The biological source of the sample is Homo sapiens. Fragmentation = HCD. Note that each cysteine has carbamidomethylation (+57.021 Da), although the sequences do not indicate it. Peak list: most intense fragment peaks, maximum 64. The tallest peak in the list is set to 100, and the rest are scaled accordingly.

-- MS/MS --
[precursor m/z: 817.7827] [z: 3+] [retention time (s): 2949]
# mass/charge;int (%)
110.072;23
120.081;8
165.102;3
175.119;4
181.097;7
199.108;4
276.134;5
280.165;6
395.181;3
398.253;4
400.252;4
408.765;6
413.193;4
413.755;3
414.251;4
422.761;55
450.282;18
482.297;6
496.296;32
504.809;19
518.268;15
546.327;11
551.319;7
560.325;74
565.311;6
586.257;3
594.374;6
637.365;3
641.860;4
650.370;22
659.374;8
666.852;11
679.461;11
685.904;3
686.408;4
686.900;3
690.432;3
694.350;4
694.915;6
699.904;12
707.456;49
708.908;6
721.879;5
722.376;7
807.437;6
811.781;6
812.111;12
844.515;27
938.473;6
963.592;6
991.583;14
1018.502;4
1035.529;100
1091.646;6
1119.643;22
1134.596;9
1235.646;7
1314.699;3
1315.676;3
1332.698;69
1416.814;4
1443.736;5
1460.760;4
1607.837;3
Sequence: QIRPVIHFQPTVPMLEDKFR (confidence 98%)
Modifications: none
From protein: Transmembrane protein 266 (TMEM266, Q2M3C6)
Protein positions: 489-508
Order not shown by the fragments: Q1-R3, P4-V5, K18-F19
Annotation:
110.072 H immonium
120.081 F immonium
175.119 y_1
181.097 internal-PT-H2O
199.108 internal-PT
276.134 internal-FQ
398.253 b_3
413.193 internal-HFQ
413.755 b_7-H2O(2+)
414.251 b_7-NH3(2+)
422.761 b_7(2+)
450.282 y_3
496.296 b_8(2+)
518.268 y_8(2+)
551.319 b_9-H2O(2+)
560.325 b_9(2+)
565.311 y_4
586.257 internal-PMLED
594.374 b_5
650.370 b_11-H2O(2+)
659.374 b_11(2+)
666.852 y_11(2+)
679.461 a_6
690.432 b_6-NH3
694.350 y_5
699.904 b_12-H2O(2+)
707.456 b_6
708.908 b_12(2+)
721.879 y_12-H2O(2+)
722.376 y_12-NH3(2+)
807.437 y_6
811.781 p-H2O(3+)
812.111 p-NH3(3+)
844.515 b_7
938.473 y_7
963.592 a_8
991.583 b_8
1018.502 y_8-NH3
1035.529 y_8
1091.646 a_9
1119.643 b_9
1134.596 y_9
1235.646 y_10
1314.699 y_11-H2O
1315.676 y_11-NH3
1332.698 y_11
1416.814 b_12
1443.736 y_12-NH3
1460.760 y_12
1607.837 y_13